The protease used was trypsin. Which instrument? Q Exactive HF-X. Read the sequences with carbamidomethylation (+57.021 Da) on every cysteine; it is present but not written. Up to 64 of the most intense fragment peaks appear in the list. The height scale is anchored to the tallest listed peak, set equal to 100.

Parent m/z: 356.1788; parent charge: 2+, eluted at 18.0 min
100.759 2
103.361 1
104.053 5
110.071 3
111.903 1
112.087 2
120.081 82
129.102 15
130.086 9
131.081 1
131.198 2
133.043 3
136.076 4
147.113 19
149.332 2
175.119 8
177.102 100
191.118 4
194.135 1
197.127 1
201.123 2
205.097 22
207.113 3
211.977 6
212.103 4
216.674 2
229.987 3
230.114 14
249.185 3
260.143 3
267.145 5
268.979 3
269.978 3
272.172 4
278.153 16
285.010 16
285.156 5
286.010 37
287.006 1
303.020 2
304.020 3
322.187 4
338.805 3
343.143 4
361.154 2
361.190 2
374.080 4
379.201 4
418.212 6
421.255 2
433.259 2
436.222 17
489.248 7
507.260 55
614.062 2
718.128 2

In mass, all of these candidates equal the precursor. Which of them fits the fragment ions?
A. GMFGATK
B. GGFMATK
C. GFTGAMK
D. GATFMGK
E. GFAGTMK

Candidate E.

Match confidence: confident, 99%
Matched peaks:
104.053 immonium M
120.081 immonium F
129.102 y1-18
130.086 y1-17
147.113 y1
177.102 a2
205.097 b2
212.103 int. AGT-18
230.114 int. AGT
260.143 y2-18
278.153 y2
361.154 int. AGTM
361.190 y3-18
379.201 y3
418.212 y4-18
436.222 y4
489.248 y5-18
507.260 y5